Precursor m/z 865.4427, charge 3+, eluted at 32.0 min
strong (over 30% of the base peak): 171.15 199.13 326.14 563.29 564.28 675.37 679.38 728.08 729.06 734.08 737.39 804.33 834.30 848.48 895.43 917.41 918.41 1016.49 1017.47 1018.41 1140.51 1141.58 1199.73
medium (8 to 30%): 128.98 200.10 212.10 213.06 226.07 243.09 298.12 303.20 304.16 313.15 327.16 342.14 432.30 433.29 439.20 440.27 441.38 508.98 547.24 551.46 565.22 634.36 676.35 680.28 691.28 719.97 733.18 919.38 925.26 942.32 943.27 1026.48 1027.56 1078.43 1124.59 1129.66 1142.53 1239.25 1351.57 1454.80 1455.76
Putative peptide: VVNQGNGKDLDPNNIVLEQDERK
Assignment confidence: secure, 99%
Modified residues: none
Calculated mass: 2593.3096 Da
Matched intensity: 48%
From protein: Zinc finger CCHC domain-containing protein 17 (zcchc17.L, A0A1L8HE75)
Taxon: Xenopus laevis
Fragment ions: y8 at 1016.49; y12++ at 728.08; y7 at 917.41; y8 13C at 1017.47; y11++ at 679.38; a2 at 171.15; y7 13C at 918.41; y6 at 804.33; b2 at 199.13; b11 at 1140.51; y5 at 675.37; y3 at 432.30; b3 at 313.15; b14++ at 733.18; y9 at 1129.66; y4 at 547.24; y12 at 1454.80; y2 at 303.20; b13 at 1351.57; y12 13C at 1455.76; y8++ at 508.98; y1-H2O at 128.98; y3 13C at 433.29; y22-H2O++ at 1239.25

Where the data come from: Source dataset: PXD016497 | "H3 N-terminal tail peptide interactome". Species of origin: Xenopus laevis. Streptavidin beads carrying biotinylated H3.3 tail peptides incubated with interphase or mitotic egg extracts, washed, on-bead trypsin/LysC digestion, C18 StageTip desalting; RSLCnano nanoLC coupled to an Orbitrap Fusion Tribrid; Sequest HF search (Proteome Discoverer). The sample: material: egg extract; extract: biotinylated H3.3 N-terminal tail peptide pull-down, streptavidin beads. The peptides come from proteins digested with trypsin. Acquired with HCD fragmentation. MS2 resolution: low (0.5 m/z tolerance).